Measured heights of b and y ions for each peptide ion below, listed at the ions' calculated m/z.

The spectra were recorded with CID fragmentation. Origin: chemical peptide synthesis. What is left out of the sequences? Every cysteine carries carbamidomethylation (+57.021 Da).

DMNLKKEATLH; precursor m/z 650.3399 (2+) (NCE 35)
247.075, 108 "b2";
269.161, 124 "y2";
361.118, 314 "b3";
370.208, 85 "y3";
413.743, 74 "y7++";
430.221, 42 "b7++";
441.246, 147 "y4";
465.739, 55 "b8++";
470.285, 120 "y8++";
474.202, 255 "b4";
516.263, 81 "b9++";
527.306, 418 "y9++";
570.288, 342 "y5";
572.805, 245 "b10++";
592.826, 999 "y10++";
602.297, 255 "b5";
698.383, 517 "y6";
730.392, 150 "b6";
826.478, 481 "y7";
859.434, 165 "b7";
930.471, 123 "b8";
939.562, 137 "y8";
1031.519, 152 "b9";
1053.605, 87 "y9";
1144.603, 840 "b10";
1184.646, 7 "y10"

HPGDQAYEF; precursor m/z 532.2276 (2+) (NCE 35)
166.086, 303 "y1";
204.087, 1 "b4++";
235.119, 46 "b2";
268.117, 3 "b5++";
292.140, 3 "b3";
295.129, 259 "y2";
385.167, 141 "b7++";
407.167, 19 "b4";
449.688, 724 "b8++";
458.192, 169 "y3";
529.229, 1 "y4";
535.226, 3 "b5";
606.263, 265 "b6";
657.288, 11 "y5";
769.326, 832 "b7";
772.315, 4 "y6";
829.336, 22 "y7";
898.369, 999 "b8";
926.389, 2 "y8"

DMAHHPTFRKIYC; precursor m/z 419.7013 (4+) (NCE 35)
179.048, 304 "y1";
198.081, 10 "b5+++";
228.089, 11 "b4++";
230.432, 32 "b6+++";
247.075, 226 "b2";
247.135, 226 "y5+++";
264.115, 51 "b7+++";
292.149, 74 "y4++";
296.618, 132 "b5++";
313.138, 17 "b8+++";
318.112, 51 "b3";
342.112, 97 "y2";
345.145, 41 "b6++";
362.192, 634 "y8+++";
365.171, 54 "b9+++";
370.200, 58 "y5++";
395.669, 60 "b7++";
407.870, 338 "b10+++";
407.878, 338 "y9+++";
445.564, 58 "b11+++";
455.171, 91 "b4";
455.196, 91 "y3";
469.203, 12 "b8++";
494.258, 394 "y7++";
499.919, 390 "b12+++";
542.784, 584 "y8++";
547.253, 33 "b9++";
583.291, 19 "y4";
592.230, 246 "b5";
611.301, 999 "b10++";
611.313, 999 "y9++";
679.843, 17 "y10++";
689.282, 11 "b6";
715.362, 9 "y11++";
739.392, 5 "y5";
749.375, 4 "b12++";
790.330, 2 "b7";
886.460, 4 "y6";
937.398, 1 "b8";
987.508, 14 "y7";
1084.561, 3 "y8"

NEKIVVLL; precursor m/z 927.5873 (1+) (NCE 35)
344.254, 2 "y3";
372.188, 30 "b3";
443.323, 1 "y4";
485.272, 150 "b4";
556.407, 34 "y5";
584.340, 248 "b5";
683.409, 656 "b6";
684.502, 51 "y6";
796.493, 999 "b7";
813.544, 9 "y7"

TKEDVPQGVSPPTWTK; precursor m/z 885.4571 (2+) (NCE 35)
248.160, 1 "y2";
359.193, 22 "b3";
428.214, 8 "b8++";
434.240, 15 "y3";
458.250, 17 "y8++";
474.219, 55 "b4";
521.264, 4 "b10++";
535.287, 8 "y4";
550.790, 1 "y10++";
573.288, 305 "b5";
599.317, 28 "y11++";
618.317, 4 "b12++";
632.340, 20 "y5";
648.851, 5 "y12++";
668.841, 5 "b13++";
670.341, 17 "b6";
706.364, 4 "y13++";
729.393, 259 "y6";
761.880, 5 "b14++";
770.886, 10 "y14++";
798.399, 64 "b7";
812.404, 31 "b15++";
816.425, 311 "y7";
834.933, 16 "y15++";
855.421, 43 "b8";
915.493, 22 "y8";
954.489, 200 "b9";
972.515, 87 "y9";
1041.521, 153 "b10";
1100.573, 18 "y10";
1138.574, 7 "b11";
1197.626, 999 "y11";
1235.627, 4 "b12";
1296.695, 93 "y12";
1336.674, 17 "b13";
1411.722, 35 "y13";
1522.754, 24 "b14";
1540.764, 50 "y14";
1623.801, 14 "b15"

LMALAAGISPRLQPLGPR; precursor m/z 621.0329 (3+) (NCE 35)
221.642, 1 "y4++";
245.132, 77 "b2";
270.169, 6 "y5++";
272.172, 2 "y2";
316.169, 91 "b3";
329.193, 1 "y3";
334.198, 1 "y6++";
390.740, 1 "y7++";
429.253, 46 "b4";
442.277, 2 "y4";
468.791, 5 "y8++";
500.290, 83 "b5";
517.317, 144 "y9++";
539.330, 38 "y5";
560.833, 274 "y10++";
571.327, 129 "b6";
597.855, 3 "b12++";
617.375, 2 "y11++";
628.349, 16 "b7";
645.886, 330 "y12++";
661.884, 18 "b13++";
667.389, 3 "y6";
681.404, 305 "y13++";
716.923, 311 "y14++";
741.433, 65 "b8";
773.465, 234 "y15++";
780.473, 4 "y7";
795.463, 1 "b16++";
808.983, 999 "y16++";
828.465, 50 "b9";
843.990, 2 "b17++";
874.504, 52 "y17++";
925.518, 2 "b10";
1033.626, 1 "y9";
1081.619, 1 "b11";
1120.659, 1 "y10";
1194.703, 1 "b12";
1322.761, 1 "b13"